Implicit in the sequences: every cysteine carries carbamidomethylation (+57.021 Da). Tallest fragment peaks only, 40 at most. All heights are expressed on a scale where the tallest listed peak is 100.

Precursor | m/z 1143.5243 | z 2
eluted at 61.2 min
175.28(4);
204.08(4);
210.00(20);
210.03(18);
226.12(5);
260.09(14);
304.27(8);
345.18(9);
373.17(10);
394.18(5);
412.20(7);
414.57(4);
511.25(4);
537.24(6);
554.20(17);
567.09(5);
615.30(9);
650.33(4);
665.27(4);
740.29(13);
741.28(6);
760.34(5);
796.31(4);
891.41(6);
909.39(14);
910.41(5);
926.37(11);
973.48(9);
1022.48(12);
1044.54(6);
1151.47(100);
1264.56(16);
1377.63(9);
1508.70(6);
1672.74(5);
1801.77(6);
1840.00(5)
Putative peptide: SGDIIEYMLIPQWWCSCK - almost certain, 99%
Mods: only the fixed ones; Theoretical neutral mass: 2285.0319 Da; Precursor error: +0.9 ppm; Share of listed intensity explained: 68%; Cleavages seen: 11 of 17; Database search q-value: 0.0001; Protein: valine--tRNA ligase (TGGT1_253290, S7W1N6); Taxon: Toxoplasma gondii; Observed mass: 2285.034 Da; Residues whose order the peaks leave open: S1-D3, I5-E6, P11-Q12, S16-K18
Peaks accounted for:
226.12 → int(PQ)
260.09 → b3
345.18 → a4
373.17 → b4
394.18 → y3
412.20 → int(PQW)
537.24 → int(IEYM)
554.20 → y4
615.30 → b6
740.29 → y5
760.34 → b7-H2O
909.39 → b8
926.37 → y6
1022.48 → b9
1151.47 → y8
1264.56 → y9
1377.63 → y10
1508.70 → y11

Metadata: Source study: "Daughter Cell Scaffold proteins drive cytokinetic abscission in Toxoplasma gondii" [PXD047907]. The analysed material came from Toxoplasma gondii GT1. The sample: material: tachyzoites. The protease here was trypsin. Acquisition was done on Q Exactive.